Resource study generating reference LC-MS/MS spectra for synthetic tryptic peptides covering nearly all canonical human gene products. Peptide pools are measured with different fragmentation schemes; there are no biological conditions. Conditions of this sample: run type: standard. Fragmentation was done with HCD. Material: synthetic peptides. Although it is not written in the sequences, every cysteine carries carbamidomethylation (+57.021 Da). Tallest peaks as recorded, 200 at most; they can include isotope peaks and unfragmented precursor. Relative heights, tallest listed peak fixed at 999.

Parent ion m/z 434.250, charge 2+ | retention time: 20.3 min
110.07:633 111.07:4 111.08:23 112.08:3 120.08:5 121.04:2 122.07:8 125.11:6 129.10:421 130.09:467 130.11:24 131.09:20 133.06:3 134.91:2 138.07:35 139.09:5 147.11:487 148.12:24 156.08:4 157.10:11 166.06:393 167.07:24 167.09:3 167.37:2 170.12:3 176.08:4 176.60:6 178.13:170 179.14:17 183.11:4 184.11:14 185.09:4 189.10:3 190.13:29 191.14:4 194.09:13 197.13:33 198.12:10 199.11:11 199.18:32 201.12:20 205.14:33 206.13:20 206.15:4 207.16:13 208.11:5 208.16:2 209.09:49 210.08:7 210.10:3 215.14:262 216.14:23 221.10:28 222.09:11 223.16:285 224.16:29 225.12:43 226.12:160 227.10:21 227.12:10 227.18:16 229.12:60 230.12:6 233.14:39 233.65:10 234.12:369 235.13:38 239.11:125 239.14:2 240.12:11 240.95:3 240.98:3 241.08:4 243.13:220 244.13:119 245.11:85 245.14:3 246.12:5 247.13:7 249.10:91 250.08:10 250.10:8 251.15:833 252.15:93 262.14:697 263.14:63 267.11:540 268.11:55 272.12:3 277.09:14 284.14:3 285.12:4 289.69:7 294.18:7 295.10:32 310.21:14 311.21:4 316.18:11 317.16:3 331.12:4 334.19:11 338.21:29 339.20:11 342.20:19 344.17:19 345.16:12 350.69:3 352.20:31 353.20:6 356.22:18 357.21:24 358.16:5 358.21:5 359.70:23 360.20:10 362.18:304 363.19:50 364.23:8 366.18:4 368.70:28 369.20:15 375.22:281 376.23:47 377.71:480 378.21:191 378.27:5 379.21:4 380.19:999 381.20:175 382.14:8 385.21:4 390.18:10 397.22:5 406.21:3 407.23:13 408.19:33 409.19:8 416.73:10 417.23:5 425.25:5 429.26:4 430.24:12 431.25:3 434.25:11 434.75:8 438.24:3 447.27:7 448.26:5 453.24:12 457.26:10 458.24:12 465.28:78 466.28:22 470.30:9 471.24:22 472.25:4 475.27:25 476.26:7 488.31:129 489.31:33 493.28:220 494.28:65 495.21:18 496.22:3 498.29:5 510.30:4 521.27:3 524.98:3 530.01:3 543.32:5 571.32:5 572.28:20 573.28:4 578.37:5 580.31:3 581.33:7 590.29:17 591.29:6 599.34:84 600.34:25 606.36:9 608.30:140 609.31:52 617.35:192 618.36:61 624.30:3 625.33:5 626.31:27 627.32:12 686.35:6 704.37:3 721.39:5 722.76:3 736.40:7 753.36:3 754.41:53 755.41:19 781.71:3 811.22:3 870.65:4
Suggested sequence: LHEIIDK
Assignment confidence: 99%
Close rivals: nothing close
PTMs: none
Formula: C39H66N10O12
Theoretical neutral mass: 866.4862 Da
Bonds covered: 6 of 6
Measured neutral mass: 866.485 Da
Peak identities:
- 110.07: imm H
- 111.08: imm H iso1
- 129.10: y1-H2O
- 130.09: y1-NH3
- 130.11: y1-H2O iso1
- 131.09: y1-NH3 iso1
- 147.11: y1
- 148.12: y1 iso1
- 199.18: int(II-CO)
- 201.12: int(ID-CO)
- 215.14: int(EI-CO)
- 216.14: int(EI-CO) iso1
- 223.16: a2
- 224.16: a2 iso1
- 225.12: int(EI-H2O)
- 227.18: int(II)
- 229.12: int(ID)
- 230.12: int(ID) iso1
- 233.14: b2-H2O
- 239.11: int(HE-CO)
- 240.12: int(HE-CO) iso1
- 243.13: int(EI)
- 244.13: y2-H2O
- 245.11: y2-NH3
- 246.12: y2-NH3 iso1
- 249.10: int(HE-H2O)
- 250.10: int(HE-H2O) iso1
- 251.15: b2
- 252.15: b2 iso1
- 262.14: y2
- 263.14: y2 iso1
- 267.11: int(HE)
- 268.11: int(HE) iso1
- 338.21: int(EII-H2O)
- 342.20: int(IID)
- 352.20: a3
- 353.20: a3 iso1
- 356.22: int(EII)
- 357.21: y3-H2O
- 358.21: y3-H2O iso1
- 362.18: b3-H2O
- 363.19: b3-H2O iso1
- 368.70: y6-H2O 2+
- 369.20: y6-H2O 2+ iso1
- 375.22: y3
- 376.23: y3 iso1
- 377.71: y6 2+
- 378.21: y6 2+ iso1
- 380.19: b3
- 381.20: b3 iso1
- 425.25: parent-H2O 2+
- 434.25: parent 2+
- 434.75: parent 2+ iso1
- 465.28: a4
- 466.28: a4 iso1
- 470.30: y4-H2O
- 471.24: int(EIID)
- 472.25: int(EIID) iso1
- 475.27: b4-H2O
- 488.31: y4
- 489.31: y4 iso1
- 493.28: b4
- 494.28: b4 iso1
- 578.37: a5
- 599.34: y5-H2O
- 600.34: y5-H2O iso1
- 606.36: b5
- 617.35: y5
- 618.36: y5 iso1
- 721.39: b6
- 736.40: y6-H2O
- 754.41: y6
- 755.41: y6 iso1